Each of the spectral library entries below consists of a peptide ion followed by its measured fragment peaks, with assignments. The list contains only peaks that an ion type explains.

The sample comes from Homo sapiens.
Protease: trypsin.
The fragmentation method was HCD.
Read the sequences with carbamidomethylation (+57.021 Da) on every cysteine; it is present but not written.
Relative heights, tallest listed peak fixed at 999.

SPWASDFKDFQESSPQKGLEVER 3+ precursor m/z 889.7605
<p m="120.080" h="185"/> [Imm-F],
<p m="157.097" h="790"/> [a2],
<p m="159.092" h="999"/> [Imm-W],
<p m="175.119" h="570"/> [y1],
<p m="185.092" h="553"/> [b2],
<p m="226.118" h="330"/> [int. PQ],
<p m="256.144" h="153"/> [int. PW-CO],
<p m="258.123" h="109"/> [y4-NH3++],
<p m="274.103" h="103"/> [int. ASD],
<p m="276.170" h="139"/> [int. FK],
<p m="284.139" h="245"/> [int. PW],
<p m="304.161" h="109"/> [y2],
<p m="353.160" h="134"/> [b3-H2O],
<p m="354.212" h="170"/> [int. PQK],
<p m="371.171" h="643"/> [b3],
<p m="403.230" h="238"/> [y3],
<p m="442.208" h="342"/> [b4],
<p m="528.295" h="510"/> [y9++],
<p m="532.272" h="142"/> [y4],
<p m="571.811" h="156"/> [y10++],
<p m="644.268" h="107"/> [b6],
<p m="645.357" h="134"/> [y5],
<p m="702.377" h="931"/> [y6],
<p m="763.339" h="97"/> [b13++],
<p m="817.417" h="103"/> [y14++],
<p m="828.399" h="117"/> [y21+++],
<p m="830.472" h="456"/> [y7],
<p m="860.749" h="111"/> [y22+++],
<p m="861.082" h="233"/> [y22+++ iso1],
<p m="874.928" h="148"/> [y15++],
<p m="938.977" h="196"/> [y16++],
<p m="958.536" h="135"/> [y8],
<p m="1012.509" h="285"/> [y17++],
<p m="1055.583" h="859"/> [y9],
<p m="1070.021" h="161"/> [y18++],
<p m="1113.533" h="345"/> [y19++],
<p m="1140.056" h="119"/> [y20-H2O++],
<p m="1142.615" h="318"/> [y10],
<p m="1149.053" h="313"/> [y20++],
<p m="1149.558" h="603"/> [y20++ iso1],
<p m="1229.649" h="373"/> [y11],
<p m="1233.587" h="129"/> [y21-NH3++],
<p m="1242.090" h="232"/> [y21++],
<p m="1358.689" h="319"/> [y12],
<p m="1486.755" h="235"/> [y13],
<p m="1633.826" h="218"/> [y14],
<p m="1748.859" h="186"/> [y15]
Certainty: 99%

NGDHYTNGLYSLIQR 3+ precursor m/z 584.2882
<p m="110.072" h="54"/> [Imm-H],
<p m="136.076" h="850"/> [Imm-Y],
<p m="158.092" h="37"/> [y1-NH3],
<p m="172.072" h="69"/> [b2],
<p m="173.129" h="84"/> [int. SL-CO],
<p m="175.119" h="275"/> [y1],
<p m="201.124" h="45"/> [int. SL],
<p m="223.107" h="99"/> [int. YS-CO],
<p m="233.092" h="51"/> [int. YS-H2O],
<p m="242.150" h="58"/> [int. IQ],
<p m="251.102" h="72"/> [int. YS],
<p m="286.151" h="149"/> [y2-NH3],
<p m="301.128" h="35"/> [int. HY],
<p m="303.177" h="209"/> [y2],
<p m="381.222" h="36"/> [y6-H2O++],
<p m="396.163" h="28"/> [a4],
<p m="399.234" h="65"/> [y3-NH3],
<p m="407.130" h="29"/> [b4-NH3],
<p m="416.262" h="660"/> [y3],
<p m="421.657" h="44"/> [b8-NH3++],
<p m="424.157" h="50"/> [b4],
<p m="430.168" h="29"/> [b8++],
<p m="512.322" h="29"/> [y4-NH3],
<p m="529.346" h="455"/> [y4],
<p m="559.229" h="44"/> [a5],
<p m="587.222" h="66"/> [b5],
<p m="598.365" h="50"/> [y5-H2O],
<p m="599.355" h="40"/> [y5-NH3],
<p m="616.378" h="999"/> [y5],
<p m="670.259" h="33"/> [b6-H2O],
<p m="671.247" h="27"/> [b6-NH3],
<p m="688.269" h="61"/> [b6],
<p m="761.432" h="95"/> [y6-H2O],
<p m="779.441" h="767"/> [y6],
<p m="841.324" h="78"/> [b8-H2O],
<p m="842.312" h="135"/> [b8-NH3],
<p m="859.333" h="395"/> [b8],
<p m="944.423" h="52"/> [a9],
<p m="955.392" h="87"/> [b9-NH3],
<p m="972.417" h="173"/> [b9]
Certainty: 99%

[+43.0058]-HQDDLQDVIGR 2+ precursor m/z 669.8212
<p m="181.072" h="506"/> [b1],
<p m="232.140" h="723"/> [y2],
<p m="292.104" h="180"/> [b2-NH3],
<p m="309.130" h="214"/> [b2],
<p m="345.223" h="381"/> [y3],
<p m="407.130" h="300"/> [b3-NH3],
<p m="444.292" h="486"/> [y4],
<p m="522.157" h="576"/> [b4-NH3],
<p m="559.318" h="499"/> [y5],
<p m="570.787" h="165"/> [y10-H2O++],
<p m="635.243" h="170"/> [b5-NH3],
<p m="661.307" h="882"/> [precursor-NH3++],
<p m="687.377" h="574"/> [y6],
<p m="763.300" h="107"/> [b6-NH3],
<p m="800.460" h="559"/> [y7],
<p m="878.327" h="157"/> [b7-NH3],
<p m="915.487" h="592"/> [y8],
<p m="977.397" h="119"/> [b8-NH3],
<p m="1030.515" h="937"/> [y9],
<p m="1140.566" h="153"/> [y10-H2O],
<p m="1141.553" h="314"/> [y10-NH3],
<p m="1158.573" h="999"/> [y10]
Certainty: 99%

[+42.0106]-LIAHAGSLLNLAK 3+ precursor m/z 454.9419
<p m="110.071" h="876"/> [Imm-H],
<p m="128.107" h="999"/> [a1],
<p m="129.102" h="358"/> [y1-H2O],
<p m="130.086" h="228"/> [y1-NH3],
<p m="147.112" h="344"/> [y1],
<p m="181.108" h="71"/> [int. AH-CO],
<p m="200.139" h="147"/> [y2-H2O],
<p m="201.123" h="63"/> [y2-NH3],
<p m="209.103" h="403"/> [int. AH],
<p m="218.150" h="217"/> [y2],
<p m="228.134" h="254"/> [int. LN],
<p m="239.144" h="128"/> [b4++],
<p m="241.191" h="197"/> [a2],
<p m="322.186" h="127"/> [int. IAH],
<p m="331.233" h="49"/> [y3],
<p m="341.218" h="129"/> [int. LLN],
<p m="445.277" h="150"/> [y4],
<p m="477.282" h="49"/> [b4],
<p m="512.301" h="231"/> [y10++],
<p m="547.818" h="108"/> [y11++],
<p m="558.359" h="148"/> [y5],
<p m="604.361" h="50"/> [y12++],
<p m="674.362" h="119"/> [b7-H2O],
<p m="692.367" h="51"/> [b7],
<p m="787.441" h="116"/> [b8-H2O],
<p m="805.452" h="52"/> [b8],
<p m="815.492" h="150"/> [y8],
<p m="886.534" h="173"/> [y9]
Certainty: 99%